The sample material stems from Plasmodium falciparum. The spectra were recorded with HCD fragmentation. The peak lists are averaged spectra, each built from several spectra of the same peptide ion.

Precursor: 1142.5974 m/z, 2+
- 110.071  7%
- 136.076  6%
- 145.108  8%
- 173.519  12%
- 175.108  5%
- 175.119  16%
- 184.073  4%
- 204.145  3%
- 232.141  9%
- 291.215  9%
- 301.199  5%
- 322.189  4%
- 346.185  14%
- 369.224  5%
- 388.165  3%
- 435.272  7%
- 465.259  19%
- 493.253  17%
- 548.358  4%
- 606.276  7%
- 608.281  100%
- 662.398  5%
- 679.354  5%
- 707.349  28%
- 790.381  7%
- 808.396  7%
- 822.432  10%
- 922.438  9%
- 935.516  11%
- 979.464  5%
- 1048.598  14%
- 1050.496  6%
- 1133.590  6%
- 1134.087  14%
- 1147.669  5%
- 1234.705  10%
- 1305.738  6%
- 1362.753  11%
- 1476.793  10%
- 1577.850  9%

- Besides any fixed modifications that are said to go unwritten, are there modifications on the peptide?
  Yes, the peptide is modified: an iTRAQ 4-plex tag on the N-terminus and carbamidomethylation on C14.

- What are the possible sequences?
  #1 (+144.10)-SNFDVTNGASVLLC(+57.02)NILFR	firm

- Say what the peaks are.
    145.108 whole tag
  175.119 y1
  204.145 a1
  232.141 b1
  322.189 y2
  346.185 b2
  388.165 int(LC(+57.02)N)
  435.272 y3
  465.259 a3
  493.253 b3
  548.358 y4
  608.281 b4
  662.398 y5
  679.354 a5
  707.349 b5
  790.381 b6-H2O
  808.396 b6
  822.432 y6
  922.438 b7
  935.516 y7
  979.464 b8
  1048.598 y8
  1050.496 b9
  1133.590 precursor-H2O 2+
  1134.087 precursor-NH3 2+
  1147.669 y9
  1234.705 y10
  1305.738 y11
  1362.753 y12
  1476.793 y13
  1577.850 y14

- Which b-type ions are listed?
  b1, b2, b3, b4, b5, b6, b7, b8 and b9.